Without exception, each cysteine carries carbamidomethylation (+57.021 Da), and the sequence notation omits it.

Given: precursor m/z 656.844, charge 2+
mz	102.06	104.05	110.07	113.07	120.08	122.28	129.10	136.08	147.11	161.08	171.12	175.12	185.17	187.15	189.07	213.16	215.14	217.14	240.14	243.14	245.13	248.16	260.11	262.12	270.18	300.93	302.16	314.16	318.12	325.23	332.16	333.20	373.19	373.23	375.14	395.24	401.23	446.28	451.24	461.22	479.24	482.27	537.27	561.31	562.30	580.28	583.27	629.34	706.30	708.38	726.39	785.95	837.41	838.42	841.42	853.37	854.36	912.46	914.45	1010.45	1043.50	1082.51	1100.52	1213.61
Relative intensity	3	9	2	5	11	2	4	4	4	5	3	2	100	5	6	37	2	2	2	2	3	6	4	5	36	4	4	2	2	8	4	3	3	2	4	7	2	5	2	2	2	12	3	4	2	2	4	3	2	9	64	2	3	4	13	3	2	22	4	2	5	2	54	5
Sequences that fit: {"VLGMADPFSFTK": "99%"}
Modified residues: none | Elemental formula: C61H93N13O17S | Intensity explained: 83% | Backbone bonds with an ion: 11 of 11 | Stretches of unproven order: none
What each peak is: 147.11 is y1, 248.16 is y2, 395.24 is y3, 482.27 is y4, 629.34 is y5, 726.39 is y6, 841.42 is y7, 912.46 is y8, 1043.50 is y9, 1100.52 is y10, 1213.61 is y11, 213.16 is b2, 270.18 is b3, 401.23 is b4, 129.10 is y1-H2O, 708.38 is y6-H2O, 1082.51 is y10-H2O, 185.17 is a2, 373.23 is a4, 161.08 is internal GM-CO, 171.12 is internal LG, 189.07 is internal GM, 217.14 is internal PF-CO, 245.13 is internal PF, 260.11 is internal GMA, 302.16 is internal LGM, 314.16 is internal PFS-H2O, 318.12 is internal MAD, 332.16 is internal PFS, 375.14 is internal GMAD, 479.24 is internal PFSF, 580.28 is internal PFSFT, 104.05 is imm. M, 120.08 is imm. F

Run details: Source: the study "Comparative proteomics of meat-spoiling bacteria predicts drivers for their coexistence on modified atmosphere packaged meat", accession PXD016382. Recorded for this sample: material: bacterial cells; medium: meat simulation medium; time: exponential growth phase. Digestion enzyme: trypsin. The measurements used Q Exactive HF-X as the mass spectrometer and HCD for fragmentation.